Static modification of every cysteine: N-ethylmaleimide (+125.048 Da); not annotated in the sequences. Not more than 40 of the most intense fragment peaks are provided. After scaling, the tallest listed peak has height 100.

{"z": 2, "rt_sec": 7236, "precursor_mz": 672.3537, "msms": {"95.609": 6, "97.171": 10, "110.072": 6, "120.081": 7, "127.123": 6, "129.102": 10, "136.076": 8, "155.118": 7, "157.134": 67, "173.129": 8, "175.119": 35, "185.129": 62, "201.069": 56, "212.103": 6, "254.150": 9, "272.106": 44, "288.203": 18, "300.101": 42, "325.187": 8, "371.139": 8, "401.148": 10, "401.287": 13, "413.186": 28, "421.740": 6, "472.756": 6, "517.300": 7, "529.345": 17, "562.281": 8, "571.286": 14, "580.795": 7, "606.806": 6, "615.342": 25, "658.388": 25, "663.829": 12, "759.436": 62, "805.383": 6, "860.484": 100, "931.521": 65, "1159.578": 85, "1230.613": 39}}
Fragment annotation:
  157.134 a2
  175.119 y1
  185.129 b2
  272.106 int(AC-CO)
  288.203 y2
  300.101 int(AC)
  371.139 int(ACA)
  401.148 int(CAT)
  401.287 y3
  413.186 b3
  421.740 y7-H2O 2+
  529.345 y4
  571.286 y9-H2O 2+
  606.806 y10-H2O 2+
  658.388 y5
  759.436 y6
  860.484 y7
  931.521 y8
  1159.578 y9
  1230.613 y10
Peptide call: IACATTEQIIR, very strong, 99%
Elemental formula: C57H98N16O19S | Mass error: +1.0 ppm | Matched intensity: 77% | Cleavages seen: 10 of 10 | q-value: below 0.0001 | From protein: Not1, isoform H (Not1, A0A0B4LEZ3) | Location: 1532-1542 | Organism: Drosophila melanogaster | Observed mass: 1342.693 Da | Order taken from the database: none

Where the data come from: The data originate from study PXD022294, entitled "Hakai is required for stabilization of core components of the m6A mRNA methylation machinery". The sample analysed here came from Drosophila melanogaster. Sample conditions: strain: S2R+; material: cells; genotype: control knockdown (lacZ dsRNA). The sample was digested using trypsin. MS/MS on Q Exactive Plus, fragmentation by HCD.